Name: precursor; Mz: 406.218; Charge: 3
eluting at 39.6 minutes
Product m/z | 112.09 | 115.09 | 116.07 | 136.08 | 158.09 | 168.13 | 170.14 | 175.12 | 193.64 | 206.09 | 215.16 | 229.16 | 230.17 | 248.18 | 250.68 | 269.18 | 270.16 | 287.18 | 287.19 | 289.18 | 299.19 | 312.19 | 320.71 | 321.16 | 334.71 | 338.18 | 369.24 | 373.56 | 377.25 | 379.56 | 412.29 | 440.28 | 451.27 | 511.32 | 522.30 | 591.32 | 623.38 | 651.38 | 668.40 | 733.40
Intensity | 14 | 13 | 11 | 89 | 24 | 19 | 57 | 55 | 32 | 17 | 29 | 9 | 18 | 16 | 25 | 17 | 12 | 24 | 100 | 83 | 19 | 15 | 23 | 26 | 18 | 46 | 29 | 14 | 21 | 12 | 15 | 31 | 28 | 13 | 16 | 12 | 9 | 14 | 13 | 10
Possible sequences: {"(+229.16)-RAAS(+79.97)AIYR": "confident, 98%"}
Modifications: a TMT 6/10/11-plex tag on the N-terminus and phosphorylation on S4
Formula: C47[13C]4H87N15[15N]O16P
Theoretical neutral mass: 1215.6328 Da
Matched intensity: 46%
Bonds covered: 6 of 7
From protein: Isoform 1 of RNA-binding protein Raly (RALY, Q9UKM9-2)
Residues: 103-110
Order not shown by the fragments: A3-S4
Labelled peaks: immonium Y = 136.08, y1 = 175.12, y2 = 338.18, b1++ = 193.64, b2-NH3 = 440.28, y3 = 451.27, y2-NH3 = 321.16, y1-NH3 = 158.09, b4-H3PO4++ = 299.19, cleaved tag = 230.17, b5-H3PO4++ = 334.71, y4 = 522.30, immonium R-NH3 = 112.09, precursor-H3PO4+++ = 373.56, b3-NH3 = 511.32, b5-H3PO4 = 668.40, y5-H3PO4 = 591.32, y7-H3PO4 = 733.40, b2++ = 229.16

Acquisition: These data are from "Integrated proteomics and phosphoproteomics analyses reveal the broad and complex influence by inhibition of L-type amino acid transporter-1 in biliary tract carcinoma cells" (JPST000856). The sample under study is from Homo sapiens. Conditions of this sample: strain: KKU-100; material: biliary tract cancer cells; extract: IMAC phosphopeptide enrichment. The proteins had been digested by trypsin. Instrument: Q Exactive.